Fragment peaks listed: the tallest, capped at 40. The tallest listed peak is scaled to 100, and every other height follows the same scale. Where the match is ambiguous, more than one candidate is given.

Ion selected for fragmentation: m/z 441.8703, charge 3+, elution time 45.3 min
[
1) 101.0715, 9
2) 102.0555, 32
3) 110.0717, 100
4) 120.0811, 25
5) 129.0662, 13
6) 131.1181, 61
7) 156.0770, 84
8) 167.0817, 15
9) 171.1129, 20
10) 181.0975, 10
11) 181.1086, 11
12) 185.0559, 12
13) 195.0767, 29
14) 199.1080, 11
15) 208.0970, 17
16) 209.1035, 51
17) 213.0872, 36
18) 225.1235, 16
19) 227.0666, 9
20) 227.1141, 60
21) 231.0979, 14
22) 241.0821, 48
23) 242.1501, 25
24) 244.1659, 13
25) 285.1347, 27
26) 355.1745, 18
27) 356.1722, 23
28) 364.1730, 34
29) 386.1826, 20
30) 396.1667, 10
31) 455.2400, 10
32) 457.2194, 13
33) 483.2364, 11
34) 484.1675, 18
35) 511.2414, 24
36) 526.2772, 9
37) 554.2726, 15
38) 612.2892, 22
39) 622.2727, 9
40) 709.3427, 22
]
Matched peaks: 156.0770 (y1 +H); 227.1141 (y2 +A); 364.1730 (y3 +H); 511.2414 (y4 +F); 612.2892 (y5 +T); 709.3427 (y6 +P); 355.1745 (y6++); 242.1501 (b2 +LQ); 209.1035 (y2-H2O); 225.1235 (b2-NH3); 171.1129 (internal PT-CO); 181.0975 (internal PT-H2O); 199.1080 (internal PT); 213.0872 (internal DP); 285.1347 (internal FH); 356.1722 (internal FHA); 386.1826 (internal TFH); 457.2194 (internal TFHA); 483.2364 (internal PTFH); 554.2726 (internal PTFHA); 101.0715 (imm(Q)); 102.0555 (imm(E)); 110.0717 (imm(H)); 120.0811 (imm(F))
Suggested sequence: LQEEDPTFHAH (prob. 0.99)
Modifications: none
Formula: C58H82N16O20
Theoretical neutral mass: 1322.5891 Da
Precursor mass error: -0.0 ppm
Cleavages seen: 7 of 10
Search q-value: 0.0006
Precursor neutral mass: 1322.589 Da
Peptide ends: one end was not made by the enzyme
Residues the ladder does not order: L1-Q2, E3-D5

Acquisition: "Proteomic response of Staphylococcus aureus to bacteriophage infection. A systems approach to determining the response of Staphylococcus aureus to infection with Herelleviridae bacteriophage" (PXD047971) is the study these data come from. Taxonomy: Staphylococcus aureus. Sample conditions: strain: SA191REV (sequence type 239); material: cells; medium: LB. Peptides were produced with trypsin as the protease. MS/MS acquired on Q Exactive HF.